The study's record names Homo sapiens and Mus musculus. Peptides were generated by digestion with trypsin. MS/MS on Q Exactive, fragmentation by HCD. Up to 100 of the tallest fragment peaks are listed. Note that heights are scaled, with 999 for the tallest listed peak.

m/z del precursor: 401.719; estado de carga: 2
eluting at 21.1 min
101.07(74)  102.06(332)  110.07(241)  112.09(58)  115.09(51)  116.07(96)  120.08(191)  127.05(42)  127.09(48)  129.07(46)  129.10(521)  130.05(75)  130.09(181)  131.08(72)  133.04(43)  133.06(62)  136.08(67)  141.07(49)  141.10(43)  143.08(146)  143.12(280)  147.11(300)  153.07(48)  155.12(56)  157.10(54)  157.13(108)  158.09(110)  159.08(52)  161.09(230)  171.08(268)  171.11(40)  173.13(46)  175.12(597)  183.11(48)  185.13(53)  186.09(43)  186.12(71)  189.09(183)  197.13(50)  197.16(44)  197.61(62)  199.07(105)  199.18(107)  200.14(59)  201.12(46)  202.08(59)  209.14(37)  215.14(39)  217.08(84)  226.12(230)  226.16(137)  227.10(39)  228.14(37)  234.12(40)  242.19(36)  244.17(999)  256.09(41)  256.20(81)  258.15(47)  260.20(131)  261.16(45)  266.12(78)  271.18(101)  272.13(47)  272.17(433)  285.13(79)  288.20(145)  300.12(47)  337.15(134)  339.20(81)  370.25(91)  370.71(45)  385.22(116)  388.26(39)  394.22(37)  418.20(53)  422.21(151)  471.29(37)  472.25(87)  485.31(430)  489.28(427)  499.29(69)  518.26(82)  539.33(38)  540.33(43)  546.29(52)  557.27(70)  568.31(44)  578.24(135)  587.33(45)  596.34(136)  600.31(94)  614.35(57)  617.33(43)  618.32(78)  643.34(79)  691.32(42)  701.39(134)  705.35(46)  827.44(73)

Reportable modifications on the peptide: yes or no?
No, nothing to report.

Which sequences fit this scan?
TSEPQLK (confident, 99%)

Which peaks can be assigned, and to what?
129.10 [y1-H2O+]; 485.31 [y4+]; 102.06 [Imm-E]; 147.11 [y1+]; 171.08 [b2-H2O+]; 161.09 [a2+]; 189.09 [b2+]; 130.09 [y1-NH3+]; 596.34 [y5-H2O+]; 701.39 [y6+]; 260.20 [y2+]; 370.25 [y3-H2O+]; 101.07 [Imm-Q]; 614.35 [y5+]; 300.12 [b3-H2O+]; 388.26 [y3+]; 242.19 [y2-H2O+]

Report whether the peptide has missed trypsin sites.
Missed sites: 0.

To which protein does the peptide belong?
Uncharacterized protein C11orf98 (C11orf98, E9PRG8, Homo sapiens), residues 97 to 103.

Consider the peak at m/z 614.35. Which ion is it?
m/z 614.35 = y5+; the last 5 residues (EPQLK), charge 1+.